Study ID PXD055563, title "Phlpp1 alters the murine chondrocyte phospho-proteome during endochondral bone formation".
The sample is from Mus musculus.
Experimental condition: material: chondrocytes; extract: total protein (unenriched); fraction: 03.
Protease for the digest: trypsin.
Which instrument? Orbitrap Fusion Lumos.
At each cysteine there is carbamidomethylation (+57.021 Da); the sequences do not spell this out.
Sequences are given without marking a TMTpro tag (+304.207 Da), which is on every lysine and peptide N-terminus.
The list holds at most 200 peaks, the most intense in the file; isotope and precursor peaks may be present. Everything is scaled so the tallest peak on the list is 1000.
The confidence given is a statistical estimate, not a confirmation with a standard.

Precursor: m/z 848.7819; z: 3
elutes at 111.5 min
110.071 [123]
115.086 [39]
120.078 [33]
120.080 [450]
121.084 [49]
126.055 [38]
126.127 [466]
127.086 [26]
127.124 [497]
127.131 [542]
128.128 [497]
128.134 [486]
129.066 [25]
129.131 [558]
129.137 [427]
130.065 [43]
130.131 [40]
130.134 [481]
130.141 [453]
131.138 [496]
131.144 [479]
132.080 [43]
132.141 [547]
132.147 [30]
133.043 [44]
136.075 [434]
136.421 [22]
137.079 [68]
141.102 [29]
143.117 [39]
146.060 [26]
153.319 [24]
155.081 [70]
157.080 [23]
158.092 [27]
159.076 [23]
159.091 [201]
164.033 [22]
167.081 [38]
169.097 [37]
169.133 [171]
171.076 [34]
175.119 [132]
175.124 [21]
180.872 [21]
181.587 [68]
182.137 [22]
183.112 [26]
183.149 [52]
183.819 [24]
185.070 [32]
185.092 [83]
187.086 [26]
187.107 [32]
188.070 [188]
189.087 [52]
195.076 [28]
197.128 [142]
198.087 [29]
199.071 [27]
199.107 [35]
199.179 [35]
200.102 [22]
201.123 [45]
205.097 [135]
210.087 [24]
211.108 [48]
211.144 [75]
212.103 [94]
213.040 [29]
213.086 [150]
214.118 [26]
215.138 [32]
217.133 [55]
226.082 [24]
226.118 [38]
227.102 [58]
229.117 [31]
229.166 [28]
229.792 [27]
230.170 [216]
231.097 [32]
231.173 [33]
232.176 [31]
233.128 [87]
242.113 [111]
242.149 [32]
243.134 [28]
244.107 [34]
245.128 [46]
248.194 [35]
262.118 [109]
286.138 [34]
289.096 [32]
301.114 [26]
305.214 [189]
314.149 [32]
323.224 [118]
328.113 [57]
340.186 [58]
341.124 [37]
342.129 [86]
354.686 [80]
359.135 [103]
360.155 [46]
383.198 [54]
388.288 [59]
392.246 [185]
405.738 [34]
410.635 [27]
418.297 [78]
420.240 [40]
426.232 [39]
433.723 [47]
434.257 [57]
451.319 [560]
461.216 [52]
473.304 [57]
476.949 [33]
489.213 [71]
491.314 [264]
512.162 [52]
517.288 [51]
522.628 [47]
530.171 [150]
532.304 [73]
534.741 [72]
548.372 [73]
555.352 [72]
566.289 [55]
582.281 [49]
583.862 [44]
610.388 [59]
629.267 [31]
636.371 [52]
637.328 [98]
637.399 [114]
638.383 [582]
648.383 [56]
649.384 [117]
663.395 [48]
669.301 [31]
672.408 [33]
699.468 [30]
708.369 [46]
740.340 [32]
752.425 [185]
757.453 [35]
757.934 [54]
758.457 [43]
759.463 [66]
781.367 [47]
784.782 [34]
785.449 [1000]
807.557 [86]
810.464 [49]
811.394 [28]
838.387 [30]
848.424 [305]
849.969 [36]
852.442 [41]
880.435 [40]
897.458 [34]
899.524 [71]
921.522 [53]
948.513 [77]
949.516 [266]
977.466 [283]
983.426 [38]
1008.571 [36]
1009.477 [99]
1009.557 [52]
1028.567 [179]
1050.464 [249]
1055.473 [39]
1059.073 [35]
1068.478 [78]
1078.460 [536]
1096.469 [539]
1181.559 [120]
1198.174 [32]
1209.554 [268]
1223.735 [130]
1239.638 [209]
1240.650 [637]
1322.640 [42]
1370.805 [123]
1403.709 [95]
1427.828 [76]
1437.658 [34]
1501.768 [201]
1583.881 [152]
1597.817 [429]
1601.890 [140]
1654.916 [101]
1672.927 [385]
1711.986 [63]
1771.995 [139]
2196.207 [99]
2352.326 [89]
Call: SVFFYPPYPDEIHGVFAVR, probability 75%; another sequence or form, probability 25%
Observed mass: 2543.324 Da
Matched peaks:
* 110.071 = Imm-H
* 120.080 = Imm-F
* 121.084 = Imm-F 13C
* 126.127 = reporter
* 127.124 = reporter
* 127.131 = reporter
* 128.128 = reporter
* 128.134 = reporter
* 129.131 = reporter
* 129.137 = reporter
* 130.131 = reporter
* 130.134 = reporter
* 130.141 = reporter
* 131.138 = reporter
* 131.144 = reporter
* 132.141 = reporter
* 132.147 = reporter
* 136.075 = Imm-Y
* 137.079 = Imm-Y 13C
* 158.092 = y1-NH3
* 175.119 = y1
* 305.214 = tag ion
* 342.129 = PDE internal
* 392.246 = b1
* 473.304 = b2-H2O
* 491.314 = b2
* 610.388 = a3
* 638.383 = b3
* 648.383 = y6
* 757.453 = a4
* 785.449 = b4
* 880.435 = y15 2+
* 948.513 = b5
* 1009.557 = y9-H2O
* 1239.638 = y11